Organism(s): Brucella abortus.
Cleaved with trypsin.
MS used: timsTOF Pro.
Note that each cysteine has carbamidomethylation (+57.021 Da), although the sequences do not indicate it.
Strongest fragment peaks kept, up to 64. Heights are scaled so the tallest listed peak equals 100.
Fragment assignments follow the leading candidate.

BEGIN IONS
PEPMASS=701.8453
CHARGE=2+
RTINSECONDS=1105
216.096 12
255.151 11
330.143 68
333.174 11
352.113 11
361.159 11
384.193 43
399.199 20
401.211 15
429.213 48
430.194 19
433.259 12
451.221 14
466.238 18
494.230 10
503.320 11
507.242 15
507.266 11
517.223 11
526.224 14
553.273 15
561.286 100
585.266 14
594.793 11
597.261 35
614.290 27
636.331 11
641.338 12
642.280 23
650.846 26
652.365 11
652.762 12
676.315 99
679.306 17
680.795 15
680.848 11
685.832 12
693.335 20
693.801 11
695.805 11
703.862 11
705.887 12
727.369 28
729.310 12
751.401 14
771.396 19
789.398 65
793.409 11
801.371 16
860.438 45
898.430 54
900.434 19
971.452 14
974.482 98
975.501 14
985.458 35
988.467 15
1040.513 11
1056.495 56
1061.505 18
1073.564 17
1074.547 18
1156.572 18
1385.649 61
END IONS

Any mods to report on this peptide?
Yes, the peptide carries deamidation on N9.

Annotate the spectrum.
333.174 y3; 561.286 y5; 676.315 y6; 789.398 y7; 860.438 y8; 974.482 y9; 1073.564 y10; 216.096 b3; 330.143 b4; 429.213 b5; 614.290 b7; 727.369 b8; 971.452 b10; 771.396 y7-H2O; 526.224 b6-NH3; 597.261 b7-NH3; 693.335 prec-NH3²⁺; 399.199 internal NVNA

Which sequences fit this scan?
{"SAGNVNAIN[Deamidated]EVDAK": "near certain"}